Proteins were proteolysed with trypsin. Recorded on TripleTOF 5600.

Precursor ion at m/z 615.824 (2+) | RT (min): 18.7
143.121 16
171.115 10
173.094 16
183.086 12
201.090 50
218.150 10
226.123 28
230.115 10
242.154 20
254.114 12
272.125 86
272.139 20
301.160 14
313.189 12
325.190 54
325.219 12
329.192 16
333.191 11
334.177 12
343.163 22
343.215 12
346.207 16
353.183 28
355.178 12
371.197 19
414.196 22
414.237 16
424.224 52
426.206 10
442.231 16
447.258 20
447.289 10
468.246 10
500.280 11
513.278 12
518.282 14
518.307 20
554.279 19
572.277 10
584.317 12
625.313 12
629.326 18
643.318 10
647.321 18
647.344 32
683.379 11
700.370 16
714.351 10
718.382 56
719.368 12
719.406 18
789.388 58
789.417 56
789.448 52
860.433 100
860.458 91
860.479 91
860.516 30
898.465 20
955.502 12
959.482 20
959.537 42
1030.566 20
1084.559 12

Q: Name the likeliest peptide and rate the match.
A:
- EAAVAAAEATQAK | near certain

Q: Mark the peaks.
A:
860.458 → y9
272.125 → b3
718.382 → y7
789.417 → y8
424.224 → b5-18
201.090 → b2
959.537 → y10
647.344 → y6
353.183 → b4-18
343.163 → int(AAAE)
242.154 → int(AAV)
447.258 → y4
1030.566 → y11
371.197 → b4
629.326 → y6-18
700.370 → y7-18
143.121 → int(AV-28)
414.237 → a5
173.094 → a2
329.192 → y3-17
346.207 → y3
442.231 → b5
301.160 → int(ATQ)
518.282 → y5
313.189 → int(AAVA)
513.278 → b6
584.317 → b7
1084.559 → b12
254.114 → b3-18
500.280 → y5-18
171.115 → int(AV)
218.150 → y2
230.115 → int(TQ)

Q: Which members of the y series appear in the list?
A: y2, y3, y4, y5, y6, y7, y8, y9, y10 and y11.

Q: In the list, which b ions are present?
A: b2, b3, b4, b5, b6, b7 and b12.

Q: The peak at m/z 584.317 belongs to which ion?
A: Ion b7 is the peak at m/z 584.317: the first 7 residues (EAAVAAA), charge 1+.

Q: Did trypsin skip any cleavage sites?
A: The peptide contains none.